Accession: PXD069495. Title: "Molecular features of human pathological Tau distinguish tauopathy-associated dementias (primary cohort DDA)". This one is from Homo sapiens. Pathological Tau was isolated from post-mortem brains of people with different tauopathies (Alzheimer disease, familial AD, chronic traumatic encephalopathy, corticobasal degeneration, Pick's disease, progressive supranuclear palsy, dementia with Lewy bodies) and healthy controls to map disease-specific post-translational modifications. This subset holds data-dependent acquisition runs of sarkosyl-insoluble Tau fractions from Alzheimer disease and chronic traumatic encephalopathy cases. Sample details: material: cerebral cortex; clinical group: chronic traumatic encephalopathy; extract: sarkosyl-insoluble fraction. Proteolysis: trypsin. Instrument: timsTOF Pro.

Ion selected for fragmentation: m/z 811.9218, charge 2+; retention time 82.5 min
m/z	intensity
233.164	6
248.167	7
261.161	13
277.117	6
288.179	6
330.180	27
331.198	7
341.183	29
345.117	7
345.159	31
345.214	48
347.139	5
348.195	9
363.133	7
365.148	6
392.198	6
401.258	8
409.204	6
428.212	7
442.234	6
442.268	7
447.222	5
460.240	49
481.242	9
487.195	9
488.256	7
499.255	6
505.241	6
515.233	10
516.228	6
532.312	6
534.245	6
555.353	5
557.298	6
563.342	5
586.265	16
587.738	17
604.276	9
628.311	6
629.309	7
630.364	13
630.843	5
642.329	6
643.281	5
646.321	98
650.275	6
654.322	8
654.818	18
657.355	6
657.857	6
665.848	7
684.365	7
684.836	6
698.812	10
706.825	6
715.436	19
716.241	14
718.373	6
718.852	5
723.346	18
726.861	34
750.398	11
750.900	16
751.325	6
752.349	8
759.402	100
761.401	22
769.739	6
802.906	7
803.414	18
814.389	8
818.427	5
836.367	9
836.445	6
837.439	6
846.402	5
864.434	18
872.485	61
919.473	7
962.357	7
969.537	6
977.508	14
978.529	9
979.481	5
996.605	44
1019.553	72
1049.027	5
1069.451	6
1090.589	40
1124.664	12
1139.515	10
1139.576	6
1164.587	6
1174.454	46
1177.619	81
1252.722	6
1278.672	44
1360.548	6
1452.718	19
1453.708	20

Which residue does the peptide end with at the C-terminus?
Residue: lysine (K).

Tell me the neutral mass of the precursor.
It comes to 1621.829 Da, via (m/z − 1.00728) × 2.

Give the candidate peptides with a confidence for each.
VAC[Propionamide]TSAFLLWDPTK, probability 99%

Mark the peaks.
ion	m/z
y3	345.214
y4	460.240
y5	646.321
y6	759.402
y7	872.485
y8	1019.553
y9	1090.589
y10	1177.619
y11	1278.672
y12	1452.718
y12++	726.861
b3	345.159
b6	604.276
b8	864.434
b9	977.508
y4-H2O	442.234
y5-H2O	628.311
b5-H2O	515.233
b6-H2O	586.265
prec-H2O++	802.906
FL-CO internal	233.164
FL internal	261.161
AC[Propionamide]T internal	347.139
C[Propionamide]TS internal	363.133

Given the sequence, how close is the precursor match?
Calculated m/z 811.9160 implies an error of +7.2 ppm.

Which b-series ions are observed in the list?
b3, b6, b8 and b9.

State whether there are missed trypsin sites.
The peptide contains none.

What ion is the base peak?
m/z 759.402: y6, the last 6 residues (LWDPTK), charge 1+.